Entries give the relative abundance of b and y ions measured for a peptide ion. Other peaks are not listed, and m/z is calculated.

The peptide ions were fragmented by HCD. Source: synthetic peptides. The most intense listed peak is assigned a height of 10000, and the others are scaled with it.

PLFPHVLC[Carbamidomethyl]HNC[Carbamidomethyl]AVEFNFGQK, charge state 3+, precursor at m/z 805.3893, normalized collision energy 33
147.113	1229 = y1
211.144	10000 = b2
240.134	379 = y4(2+)
275.171	334 = y2
297.156	351 = y5(2+)
332.193	1934 = y3
358.213	1797 = b3
455.265	287 = b4
479.261	1570 = y4
551.287	365 = b9(2+)
592.324	494 = b5
593.304	1092 = y5
608.308	608 = b10(2+)
688.324	713 = b11(2+)
691.393	419 = b6
723.842	289 = b12(2+)
725.830	386 = y12(2+)
740.373	1578 = y6
773.376	448 = b13(2+)
804.477	298 = b7
805.846	349 = y13(2+)
837.898	711 = b14(2+)
862.388	504 = y14(2+)
869.415	2362 = y7
911.432	190 = b15(2+)
911.922	1138 = y15(2+)
964.507	344 = b8
968.484	1738 = y8
980.451	924 = y16(2+)
1028.978	2915 = y17(2+)
1039.521	1232 = y9
1070.498	292 = b18(2+)
1102.512	389 = y18(2+)
1159.054	279 = y19(2+)
1199.551	946 = y10
1313.594	1007 = y11
1450.653	376 = y12
1610.684	513 = y13
1723.768	469 = y14
1822.836	175 = y15

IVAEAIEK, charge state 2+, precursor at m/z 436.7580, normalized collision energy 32
147.113	1455 = y1
213.160	3210 = b2
276.155	1379 = y2
284.197	230 = b3
380.216	369 = y7(2+)
389.239	626 = y3
413.239	80 = b4
460.277	1566 = y4
589.319	806 = y5
660.356	10000 = y6
726.403	35 = b7
759.425	2734 = y7

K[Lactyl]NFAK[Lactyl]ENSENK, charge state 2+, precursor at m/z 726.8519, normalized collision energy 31
147.113	3862 = y1
261.156	468 = y2
315.166	10000 = b2
462.235	3845 = b3
477.230	1021 = y4
533.272	1123 = b4
591.273	837 = y5
720.316	2167 = y6
733.388	657 = b5
920.432	2145 = y7
991.469	4373 = y8
1063.505	388 = b8
1138.537	6714 = y9
1252.580	1404 = y10

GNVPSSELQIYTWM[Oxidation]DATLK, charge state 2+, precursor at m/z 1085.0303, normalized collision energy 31
136.074	3784 = immonium Y
147.113	3906 = y1
172.072	10000 = b2
260.197	1151 = y2
271.140	5054 = b3
361.245	1458 = y3
368.193	1639 = b4
432.282	864 = y4
547.309	1548 = y5
671.299	2445 = b7
693.342	646 = y11(2+)
694.344	1261 = y6
784.384	2141 = b8
814.405	334 = y13(2+)
880.423	2458 = y7
901.438	369 = y15(2+)
912.442	1951 = b9
949.964	4299 = y16(2+)
981.471	3525 = y8
999.498	424 = y17(2+)
1025.526	1772 = b10
1056.520	52 = y18(2+)
1144.534	9761 = y9
1188.589	526 = b11
1257.618	2727 = y10
1385.677	1987 = y11
1475.717	273 = b13
1498.761	2188 = y12
1627.804	969 = y13
1801.868	300 = y15
1898.920	1475 = y16

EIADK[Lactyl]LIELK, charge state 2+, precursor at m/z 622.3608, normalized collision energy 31
147.113	6807 = y1
243.134	3923 = b2
260.197	4434 = y2
314.171	508 = b3
371.703	836 = b6(2+)
389.239	4524 = y3
408.265	166 = y6(2+)
465.779	392 = y7(2+)
502.324	4631 = y4
549.308	263 = b9(2+)
557.840	544 = y9(2+)
615.408	5093 = y5
629.314	1005 = b5
742.398	3938 = b6
815.524	1923 = y6
855.482	845 = b7
930.551	3896 = y7
1001.588	10000 = y8
1097.609	127 = b9

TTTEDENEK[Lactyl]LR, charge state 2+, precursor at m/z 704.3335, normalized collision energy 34
175.119	10000 = y1
203.103	293 = b2
288.203	323 = y2
731.405	486 = y5
791.305	1052 = b7
860.447	591 = y6
975.474	1101 = y7
1104.517	1604 = y8

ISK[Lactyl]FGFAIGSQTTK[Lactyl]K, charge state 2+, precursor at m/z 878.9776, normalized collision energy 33
147.113	1196 = y1
201.123	1032 = b2
347.229	2111 = y2
401.239	1438 = b3
448.277	1429 = y3
549.324	2109 = y4
677.383	643 = y5
764.415	1344 = y6
821.436	10000 = y7
822.436	2886 = y14(2+)
823.435	443 = b7
934.520	5303 = y8
1005.557	5830 = y9
1152.626	2378 = y10
1209.647	7920 = y11
1356.716	5586 = y12

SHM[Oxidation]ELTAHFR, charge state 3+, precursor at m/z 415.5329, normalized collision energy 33
175.119	5986 = y1
225.098	10000 = b2
230.127	7900 = y3(2+)
251.092	352 = b4(2+)
265.645	1747 = y4(2+)
316.169	1439 = y5(2+)
322.187	8716 = y2
372.134	1758 = b3
372.711	966 = y6(2+)
459.246	9409 = y3
501.176	4807 = b4
530.283	8760 = y4
614.260	701 = b5
631.331	8560 = y5
744.415	3406 = y6
873.458	688 = y7

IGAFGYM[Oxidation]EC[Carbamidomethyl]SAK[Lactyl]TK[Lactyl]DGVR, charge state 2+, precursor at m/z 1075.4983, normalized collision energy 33
171.113	2191 = b2
175.119	2817 = y1
242.150	4707 = b3
331.209	10000 = y3
446.236	2131 = y4
446.240	2131 = b5
646.352	1937 = y5
747.400	7070 = y6
947.516	3918 = y7
1018.553	2250 = y8
1105.585	6660 = y9